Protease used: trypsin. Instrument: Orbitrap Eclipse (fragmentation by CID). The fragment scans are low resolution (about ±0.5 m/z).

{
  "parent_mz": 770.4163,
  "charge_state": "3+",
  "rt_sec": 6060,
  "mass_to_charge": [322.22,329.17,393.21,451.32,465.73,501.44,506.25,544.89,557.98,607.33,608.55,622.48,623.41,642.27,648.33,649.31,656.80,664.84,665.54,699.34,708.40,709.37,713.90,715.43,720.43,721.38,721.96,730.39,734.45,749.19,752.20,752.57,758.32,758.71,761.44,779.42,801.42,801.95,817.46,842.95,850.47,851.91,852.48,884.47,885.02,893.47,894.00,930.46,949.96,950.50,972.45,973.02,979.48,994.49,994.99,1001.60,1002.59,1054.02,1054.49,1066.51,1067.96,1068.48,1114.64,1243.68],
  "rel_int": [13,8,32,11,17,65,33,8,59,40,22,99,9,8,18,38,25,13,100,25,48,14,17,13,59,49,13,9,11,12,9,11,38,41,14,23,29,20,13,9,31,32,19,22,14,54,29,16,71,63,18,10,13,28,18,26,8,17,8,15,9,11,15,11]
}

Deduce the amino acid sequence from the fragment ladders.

The neutral mass calculated from the precursor m/z 770.4163 and charge 3+ is 2308.227 Da.

y ions in order from the C-terminus, measured from water plus a proton (19.018):
y2 322.22: +303.20 = a gap consistent with F + R, or M(+15.99) + R
y3 393.21: +70.99 = A
y4 506.25: +113.04 = L/I
y5 607.33: +101.08 = T
y6 708.40: +101.07 = T
y7 779.42: +71.02 = A
y8 850.47: +71.05 = A
y9 979.48: +129.01 = E
y10 1066.51: +87.03 = S
Final y -> MH+: 1242.72 = a stretch that the mass alone does not identify

Series: b; read from: N-terminus; start: a proton (1.007):
b? 817.46: +816.45 = a stretch that the mass alone does not identify
b? 930.46: +113.00 = L/I
b? 1001.60: +71.14 = A
b? 1114.64: +113.04 = L/I
b? 1243.68: +129.04 = E

That gives <816.45>LALESEAATTLA<303.20>; these steps do not settle the rest. Leu and Ile weigh the same, so both are written L.

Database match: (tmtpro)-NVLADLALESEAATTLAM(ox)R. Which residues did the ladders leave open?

816.45: (tmtpro)-NVLAD, 816.467 by calculation
303.20: M(ox)R, 303.137 by calculation
The whole peptide comes to 2308.227 Da, against 2308.227 measured.

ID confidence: almost certain, 99%
Assigned peaks: 322.22 -> y2; 393.21 -> y3; 506.25 -> y4; 607.33 -> y5; 622.48 -> b9++; 708.40 -> y6; 709.37 -> y6 isotope; 730.39 -> b11++; 761.44 -> y7-H2O; 779.42 -> y7; 801.42 -> b13++; 817.46 -> b5; 842.95 -> b14-H2O++; 850.47 -> y8; 851.91 -> b14++; 893.47 -> b15-H2O++; 930.46 -> b6; 949.96 -> b16-H2O++; 979.48 -> y9; 994.49 -> b17++; 1001.60 -> b7; 1002.59 -> b7 isotope; 1066.51 -> y10; 1114.64 -> b8; 1243.68 -> b9